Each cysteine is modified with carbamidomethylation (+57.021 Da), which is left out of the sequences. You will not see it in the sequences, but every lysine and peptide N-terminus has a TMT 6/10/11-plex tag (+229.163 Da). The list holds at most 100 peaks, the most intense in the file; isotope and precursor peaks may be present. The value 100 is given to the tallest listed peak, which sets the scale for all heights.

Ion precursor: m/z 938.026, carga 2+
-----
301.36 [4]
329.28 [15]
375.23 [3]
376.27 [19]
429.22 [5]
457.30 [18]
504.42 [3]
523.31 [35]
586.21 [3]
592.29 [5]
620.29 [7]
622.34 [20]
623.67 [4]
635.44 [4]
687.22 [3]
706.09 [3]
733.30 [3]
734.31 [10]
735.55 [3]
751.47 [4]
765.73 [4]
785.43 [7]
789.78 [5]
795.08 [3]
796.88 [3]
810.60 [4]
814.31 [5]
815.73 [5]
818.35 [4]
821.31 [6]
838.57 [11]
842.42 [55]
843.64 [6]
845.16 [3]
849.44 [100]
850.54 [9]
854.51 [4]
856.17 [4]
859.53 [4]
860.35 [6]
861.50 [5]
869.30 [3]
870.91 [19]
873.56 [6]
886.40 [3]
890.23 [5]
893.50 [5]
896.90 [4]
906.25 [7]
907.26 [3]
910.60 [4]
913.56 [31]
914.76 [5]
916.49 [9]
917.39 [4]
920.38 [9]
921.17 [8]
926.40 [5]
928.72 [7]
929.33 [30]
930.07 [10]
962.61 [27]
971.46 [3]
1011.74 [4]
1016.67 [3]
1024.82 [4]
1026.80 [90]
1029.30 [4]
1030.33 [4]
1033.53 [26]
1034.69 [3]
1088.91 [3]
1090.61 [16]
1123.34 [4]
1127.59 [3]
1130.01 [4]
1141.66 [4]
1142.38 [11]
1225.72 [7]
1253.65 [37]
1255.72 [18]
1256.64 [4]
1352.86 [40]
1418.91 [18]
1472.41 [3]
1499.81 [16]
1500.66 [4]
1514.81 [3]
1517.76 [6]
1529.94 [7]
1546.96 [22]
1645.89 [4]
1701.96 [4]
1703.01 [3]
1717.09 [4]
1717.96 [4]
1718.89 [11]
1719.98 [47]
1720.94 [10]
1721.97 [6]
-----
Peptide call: VQYNDLAGYVFK
Estimated confidence: almost certain, 99%
Other candidates: n/a
Intensity explained: 64%
Bond coverage: 11 of 11
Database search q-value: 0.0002
Observed mass: 1874.037 Da
What each peak is: y1 at 376.27, y2 at 523.31, y3 at 622.34, y4 at 785.43, y5 at 842.42, y6 at 913.56, y7 at 1026.80, y8 at 1141.66, y9 at 1255.72, y10 at 1418.91, y11 at 1546.96, b1 at 329.28, b2 at 457.30, b3 at 620.29, b4 at 734.31, b5 at 849.44, b6 at 962.61, b7 at 1033.53, b8 at 1090.61, b9 at 1253.65, b10 at 1352.86, b11 at 1499.81, a1 at 301.36, a3 at 592.29, a9 at 1225.72, parent-H2O^2 at 929.33, b5 13C at 850.54, y6 13C at 914.76, b7 13C at 1034.69, y9 13C at 1256.64, b11 13C at 1500.66

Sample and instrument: The sample comes from Paratrimastix pyriformis. The sample: material: cells; tmt channels: differential centrifugation subcellular fractions (LOPIT). Proteolysis: trypsin. Fragmentation by CID; spectra measured on Orbitrap Fusion. Fragment tolerance: 0.5 m/z.